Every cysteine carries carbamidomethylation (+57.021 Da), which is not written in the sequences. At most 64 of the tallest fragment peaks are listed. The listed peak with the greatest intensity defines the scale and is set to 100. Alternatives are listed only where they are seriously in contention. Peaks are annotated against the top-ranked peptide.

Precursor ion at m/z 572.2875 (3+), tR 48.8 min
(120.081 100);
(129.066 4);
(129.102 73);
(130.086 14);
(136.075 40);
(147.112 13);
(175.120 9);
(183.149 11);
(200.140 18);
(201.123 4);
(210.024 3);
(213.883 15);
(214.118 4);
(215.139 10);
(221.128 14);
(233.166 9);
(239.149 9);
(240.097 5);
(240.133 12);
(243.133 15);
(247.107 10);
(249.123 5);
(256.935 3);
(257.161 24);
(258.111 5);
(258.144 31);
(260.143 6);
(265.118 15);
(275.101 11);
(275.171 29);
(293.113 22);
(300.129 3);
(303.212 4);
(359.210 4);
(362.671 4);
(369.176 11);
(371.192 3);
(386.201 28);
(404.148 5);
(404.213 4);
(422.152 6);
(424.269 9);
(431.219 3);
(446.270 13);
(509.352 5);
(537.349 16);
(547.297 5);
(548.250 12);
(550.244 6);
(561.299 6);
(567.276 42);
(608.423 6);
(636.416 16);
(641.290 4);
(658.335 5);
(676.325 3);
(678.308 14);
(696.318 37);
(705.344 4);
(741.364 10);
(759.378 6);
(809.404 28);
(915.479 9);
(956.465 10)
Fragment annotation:
* 147.112 = y1 +K
* 275.171 = y2 +Q
* 404.213 = y3 +E
* 567.276 = y4 +Y
* 696.318 = y5 +E
* 809.404 = y6 +L
* 956.465 = y7 +F
* 260.143 = b2 +MK
* 359.210 = b3 +V
* 658.335 = b6 +NGQ
* 759.378 = b7 +T
* 129.102 = y1-H2O
* 130.086 = y1-NH3
* 257.161 = y2-H2O
* 258.144 = y2-NH3
* 386.201 = y3-H2O
* 550.244 = y4-NH3
* 678.308 = y5-H2O
* 741.364 = b7-H2O
* 371.192 = b7-H2O(2+)
* 214.118 = internal-VN
* 215.139 = internal-LE-CO
* 221.128 = internal-TF-CO
* 243.133 = internal-LE
* 249.123 = internal-TF
* 265.118 = internal-EY-CO
* 275.101 = internal-EY-H2O
* 293.113 = internal-EY
* 300.129 = internal-NGQ
* 422.152 = internal-EYE
* 120.081 = immonium F
* 136.075 = immonium Y
Proposed peptide: MKVNGQTFLEYEQK, 99%
PTMs: none | Chemical formula: C76H119N19O24S | Calculated mass: 1713.8396 Da | Explained intensity: 72% | Protein: Galectin (DPMN_087444, A0A9D4KST6) | Location: 110-123 | Precursor neutral mass: 1713.841 Da | Order not fixed by the main ion series: M1-K2, N4-Q6

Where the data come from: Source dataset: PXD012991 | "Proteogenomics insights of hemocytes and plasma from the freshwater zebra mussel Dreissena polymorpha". The sample was prepared from Dreissena polymorpha. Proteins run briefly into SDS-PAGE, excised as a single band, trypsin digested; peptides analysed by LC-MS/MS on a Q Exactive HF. Digestion of the proteins employed trypsin.